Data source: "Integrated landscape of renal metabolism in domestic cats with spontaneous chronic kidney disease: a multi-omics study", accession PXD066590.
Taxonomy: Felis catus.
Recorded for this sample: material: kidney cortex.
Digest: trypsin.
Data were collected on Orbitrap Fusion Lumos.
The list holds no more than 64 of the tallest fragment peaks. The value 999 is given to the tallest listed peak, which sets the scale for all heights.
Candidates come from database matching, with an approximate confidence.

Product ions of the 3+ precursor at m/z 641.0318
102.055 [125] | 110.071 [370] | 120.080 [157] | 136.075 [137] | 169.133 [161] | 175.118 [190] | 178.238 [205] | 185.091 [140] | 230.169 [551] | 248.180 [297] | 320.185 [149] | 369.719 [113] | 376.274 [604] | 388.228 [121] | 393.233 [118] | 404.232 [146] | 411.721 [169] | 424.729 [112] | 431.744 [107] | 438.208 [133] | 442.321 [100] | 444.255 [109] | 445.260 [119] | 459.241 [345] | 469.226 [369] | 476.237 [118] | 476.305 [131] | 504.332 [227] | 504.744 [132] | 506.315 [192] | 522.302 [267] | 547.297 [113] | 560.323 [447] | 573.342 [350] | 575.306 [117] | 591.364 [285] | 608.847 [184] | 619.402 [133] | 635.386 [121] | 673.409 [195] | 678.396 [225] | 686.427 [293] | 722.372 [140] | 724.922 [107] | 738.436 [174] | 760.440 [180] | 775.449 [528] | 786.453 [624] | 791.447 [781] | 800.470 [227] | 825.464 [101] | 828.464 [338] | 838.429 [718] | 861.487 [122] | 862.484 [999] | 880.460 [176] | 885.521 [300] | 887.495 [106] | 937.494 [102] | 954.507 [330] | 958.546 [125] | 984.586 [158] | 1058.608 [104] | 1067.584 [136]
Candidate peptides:
1. (tmt)-YLLGDAPVSPSSQK(tmt) via the M+1 peak: 90%
Calculated monoisotopic mass: 1919.0770 Da | Matched intensity: 34% | Precursor neutral mass: 1920.074 Da (M+1 peak)
Annotated peaks:
102.055 [125] = ? | 110.071 [370] = ? | 120.080 [157] = ? | 136.075 [137] = imm(Y) | 169.133 [161] = ? | 175.118 [190] = ? | 178.238 [205] = ? | 185.091 [140] = ? | 230.169 [551] = tag ion | 248.180 [297] = ? | 320.185 [149] = ? | 369.719 [113] = ? | 376.274 [604] = y1 | 388.228 [121] = y5^2 | 393.233 [118] = b1 | 404.232 [146] = ? | 411.721 [169] = ? | 424.729 [112] = ? | 431.744 [107] = y6^2 | 438.208 [133] = ? | 442.321 [100] = ? | 444.255 [109] = ? | 445.260 [119] = ? | 459.241 [345] = ? | 469.226 [369] = ? | 476.237 [118] = ? | 476.305 [131] = ? | 504.332 [227] = y2 | 504.744 [132] = ? | 506.315 [192] = b2 | 522.302 [267] = ? | 547.297 [113] = ? | 560.323 [447] = ? | 573.342 [350] = ? | 575.306 [117] = ? | 591.364 [285] = y3 | 608.847 [184] = ? | 619.402 [133] = b3 | 635.386 [121] = ? | 673.409 [195] = ? | 678.396 [225] = y4 | 686.427 [293] = ? | 722.372 [140] = ? | 724.922 [107] = ? | 738.436 [174] = ? | 760.440 [180] = ? | 775.449 [528] = y5 | 786.453 [624] = ? | 791.447 [781] = b5 | 800.470 [227] = ? | 825.464 [101] = ? | 828.464 [338] = ? | 838.429 [718] = ? | 861.487 [122] = ? | 862.484 [999] = b6 | 880.460 [176] = ? | 885.521 [300] = ? | 887.495 [106] = ? | 937.494 [102] = ? | 954.507 [330] = ? | 958.546 [125] = ? | 984.586 [158] = ? | 1058.608 [104] = b8 | 1067.584 [136] = ?
Another precursor seems to contribute: (tmt)-VLGTADVVVPGHGAPFR/3 at m/z 641.03, with y1 (175.12), b2 (442.32), y5 (547.30), b6 (786.45), y8 (838.43), b7 (885.52), y9 (937.49), b8 (984.59)